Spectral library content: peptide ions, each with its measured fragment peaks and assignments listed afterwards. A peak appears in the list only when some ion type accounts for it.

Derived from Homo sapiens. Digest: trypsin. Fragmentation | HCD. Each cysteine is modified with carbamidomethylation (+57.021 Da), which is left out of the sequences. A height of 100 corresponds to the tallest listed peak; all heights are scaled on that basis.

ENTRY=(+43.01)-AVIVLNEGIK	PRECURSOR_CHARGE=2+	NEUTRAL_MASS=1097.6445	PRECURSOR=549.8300
         n    peak_mz norm. int.        Ion
===========================================
         1    214.119        100         b2
         2    772.458         71         y7
         3    673.388         61         y6
         4    327.203         42         b3
         5    885.543         36         y8
         6    185.165         25 int. VI-CO
         7    186.124         24         a2
         8    560.305         20         y5
         9    317.219         18         y3
        10    213.160         15    int. VI
        11    129.103         14     y1-H2O
        12    115.051         13         b1
        13    147.113         13         y1
        14    446.263         10         y4
        15    143.118         10 int. GI-CO
        16    130.087          8     y1-NH3
        17    414.198          4  int. LNEG
        18    301.115          4   int. NEG
        19    171.113          4    int. GI
        20    426.274          4         b4
        21    299.210          3         a3
        22    260.197          3         y2
        23    543.281          2     y5-NH3
        24    428.249          2     y4-H2O
        25    244.094          2    int. NE
        26    357.175          2   int. LNE
        27    228.134          2    int. LN
Probability: 0.99

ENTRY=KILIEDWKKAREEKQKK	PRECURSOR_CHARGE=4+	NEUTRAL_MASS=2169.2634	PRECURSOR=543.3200
         n    peak_mz norm. int.        Ion
===========================================
         1    129.102        100     y1-H2O
         2    644.036         26 y15+++ M+1
         3    486.956         19     y11+++
         4    539.062         19 precursor-NH3++++
         5    643.701         17     y15+++
         6    147.112         15         y1
         7    130.086         13     y1-NH3
         8    681.400         13     y16+++
         9    851.966         11      y13++
        10    525.292         10     y12+++
        11    102.055          9 immonium E
        12    712.425          9         b6
        13    572.842          9       y9++
        14    101.071          9 immonium Q
        15    159.092          9 immonium W
        16    908.508          8      y14++
        17    538.818          7 precursor-H2O++++
        18    568.315          6     y13+++
        19    112.087          6 immonium R-NH3
        20    636.898          6      y10++
        21    675.397          5     b16+++
        22    499.788          5   y8-H2O++
        23    508.794          5       y8++
        24    563.832          4   y9-H2O++
        25    787.452          4      y12++
        26    729.922          4      y11++
Probability: 0.99

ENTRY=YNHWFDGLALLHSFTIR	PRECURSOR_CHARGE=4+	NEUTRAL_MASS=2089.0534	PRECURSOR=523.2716
         n    peak_mz norm. int.        Ion
===========================================
         1    623.352        100         y5
         2    760.411         83         y6
         3    136.076         65 immonium Y
         4    529.313         55       y9++
         5    873.495         32         y7
         6    920.370         30         b7
         7    110.072         29 immonium H
         8    159.092         28 immonium W
         9    120.081         28 immonium F
        10    380.709         24       y6++
        11    536.319         24         y4
        12    157.134         23 int. LA-CO
        13    185.129         23    int. LA
        14    143.118         20 int. GL-CO
        15    415.172         20         b3
        16    251.151         18    int. LH
        17    437.251         16       y7++
        18    601.253         16         b4
        19    175.119         15         y1
        20    614.365         15      y11++
        21    252.110         14    int. NH
        22    493.793         13       y8++
        23    671.877         12      y12++
        24    242.150         11   int. GLA
        25    389.251         11         y3
        26    286.140         11   int. DGL
        27    435.272         10  int. ALLH
        28    748.321         10         b5
        29    903.348          9     b7-NH3
        30    298.212          9   int. LAL
        31    171.113          9    int. GL
        32    863.343          9         b6
        33    355.236          9  int. GLAL
        34    986.574          9         y8
        35    324.146          8    int. HW
        36    742.402          8     y6-H2O
        37    438.189          8   int. NHW
        38    263.103          7    int. FD
        39    397.163          7     b3-H2O
        40    428.247          7   y7-H2O++
        41    364.236          7   int. LLH
        42    371.704          7   y6-H2O++
        43    357.178          6  int. DGLA
        44   1033.459          6         b8
        45   1057.613          6         y9
        46    573.258          6         a4
        47    605.364          5  y11-H2O++
        48    586.245          5  int. HWFD
        49    584.226          5     b4-NH3
        50    520.305          5   y9-H2O++
        51    731.295          5     b5-NH3
        52    586.355          5  y10++ M+1
        53    432.174          4       b6++
        54   1016.446          4 b8-H2O M+1
        55    398.149          4     b3-NH3
        56    288.203          4         y2
        57   1015.441          4     b8-H2O
        58    902.361          4     b7-H2O
        59    223.155          3 int. LH-CO
        60    585.853          3      y10++
        61    846.328          3     b6-NH3
Probability: 0.99

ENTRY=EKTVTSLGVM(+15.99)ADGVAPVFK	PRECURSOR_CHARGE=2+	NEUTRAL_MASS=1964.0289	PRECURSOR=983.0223
         n    peak_mz norm. int.        Ion
===========================================
         1    490.303        100         y4
         2   1206.615         53        y12
         3    294.181         45         y2
         4    561.339         41         y5
         5    717.433         37         y7
         6    240.134         37     b2-H2O
         7    129.102         27     y1-H2O
         8   1507.788         27        y15
         9    258.145         26         b2
        10   1142.627         25  y12-CH4SO
        11    359.192         25         b3
        12    974.025         25 precursor-H2O++
        13   1406.726         24        y14
        14   1050.532         23        y10
        15    440.250         19     b4-H2O
        16    458.261         17         b4
        17    903.497         16         y9
        18    341.181         15     b3-H2O
        19   1475.764         15        b15
        20    741.416         15     b7-H2O
        21    541.297         14     b5-H2O
        22   1319.706         14        y13
        23    759.430         14         b7
        24    986.529         14  y10-CH4SO
        25   1149.605         12        y11
        26    197.129         11    int. PV
        27   1342.747         11  y14-CH4SO
        28    915.515         10         b9
        29    832.453          9         y8
        30    147.113          8         y1
        31   1707.910          8        y17
        32    559.311          8         b5
        33    731.430          8         a7
        34    276.171          8     y2-H2O
        35    357.212          7  int. SLGV
        36    897.503          7     b9-H2O
        37   1606.857          7        y16
        38   1248.615          7        b12
        39    646.345          6         b6
        40    173.128          4 int. TV-CO
        41    344.196          4   int. PVF
        42    169.134          4 int. PV-CO
        43    628.328          4     b6-H2O
        44   1404.719          4        b14
        45    201.123          4    int. TV
        46   1457.731          4    b15-H2O
        47    430.267          3         a4
        48    130.086          3     y1-NH3
        49   1411.740          3  b15-CH4SO
        50   1133.581          3        b11
        51    472.294          3     y4-H2O
        52    816.449          3         b8
        53   1184.622          3  b12-CH4SO
        54   1085.607          3  y11-CH4SO
        55   1671.888          3        b17
Probability: 0.99

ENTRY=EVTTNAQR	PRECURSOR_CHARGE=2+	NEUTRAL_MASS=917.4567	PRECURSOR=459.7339
         n    peak_mz norm. int.        Ion
===========================================
         1    690.350        100         y6
         2    201.123         56         a2
         3    488.256         55         y4
         4    589.302         44         y5
         5    374.214         29         y3
         6    211.108         13     b2-H2O
         7    175.120         13         y1
         8    312.155         13     b3-H2O
         9    303.176         11         y2
        10    229.117         10         b2
        11    471.233          9     y4-NH3
        12    673.330          8     y6-NH3
        13    185.092          5 int. TT-H2O
        14    175.106          4 int. TT-CO
        15    345.678          4       y6++
        16    203.102          3    int. TT
        17    337.167          3   y6-NH3++
        18    572.277          3     y5-NH3
        19    672.339          3     y6-H2O
        20    295.155          3       y5++
Probability: 0.99